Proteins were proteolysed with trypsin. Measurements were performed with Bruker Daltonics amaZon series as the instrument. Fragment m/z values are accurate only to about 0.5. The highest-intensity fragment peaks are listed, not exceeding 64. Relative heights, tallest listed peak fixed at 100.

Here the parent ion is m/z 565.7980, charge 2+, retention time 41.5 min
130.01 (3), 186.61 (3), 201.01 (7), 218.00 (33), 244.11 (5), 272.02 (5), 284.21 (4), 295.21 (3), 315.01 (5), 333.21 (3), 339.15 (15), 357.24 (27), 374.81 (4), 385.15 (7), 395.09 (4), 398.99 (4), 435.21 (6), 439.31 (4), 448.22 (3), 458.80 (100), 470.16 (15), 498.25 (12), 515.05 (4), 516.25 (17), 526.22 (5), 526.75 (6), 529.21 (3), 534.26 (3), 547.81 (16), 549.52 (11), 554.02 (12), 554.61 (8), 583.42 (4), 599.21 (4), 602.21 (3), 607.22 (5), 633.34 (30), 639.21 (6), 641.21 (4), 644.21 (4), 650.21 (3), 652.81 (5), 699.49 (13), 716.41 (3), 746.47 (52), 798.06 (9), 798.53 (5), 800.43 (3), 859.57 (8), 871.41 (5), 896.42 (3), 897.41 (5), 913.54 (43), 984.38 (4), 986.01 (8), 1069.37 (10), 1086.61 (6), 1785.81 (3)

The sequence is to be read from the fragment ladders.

The neutral mass of the precursor (m/z 565.7980, 2+) is 1129.581 Da.

y ladder from the C-terminus, baseline water + proton = 19.018:
y2 218.00: +198.98 = maybe A + K/Q; order not shown
y3 333.21: +115.21 = D
y4 470.16: +136.95 = H
y5 633.34: +163.18 = Y
y6 746.47: +113.13 = L/I
y7 859.57: +113.10 = L/I
Final y -> MH+: 271.02 = maybe D + R; order not shown

From a start of one proton (1.007), the b ions read from the N-terminal end:
b? 272.02: +271.01 = maybe D + R; order not shown
b? 385.15: +113.13 = L/I
b? 498.25: +113.10 = L/I
b? 798.53: +300.28 = maybe H + Y, or N + W; order not shown
b? 913.54: +115.01 = D
b? 984.38: +70.84 = A
Subtract the last b ion from the whole peptide (MH+, less water): 128.20 = K/Q

Sequence with mass gaps: [gap 271.01]LLYHDA(K/Q). Mass does not tell L from I, so L stands for either.

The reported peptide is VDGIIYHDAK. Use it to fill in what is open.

- VDG: calculated 271.117, observed 271.01
The whole peptide comes to 1129.577 Da, against 1129.581 measured.

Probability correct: 99%
Peak labels: y1-NH3 130.01, y2-NH3 201.01, y2 218.00, a3 244.11, b3 272.02, y3-H2O 315.01, y3 333.21, a4 357.24, b4 385.15, y8²⁺ 458.80, y4 470.16, b5 498.25, y9²⁺ 516.25, y5 633.34, y6 746.47, b7 798.53, y7 859.57, b8-NH3 896.42, b8 913.54, b9 984.38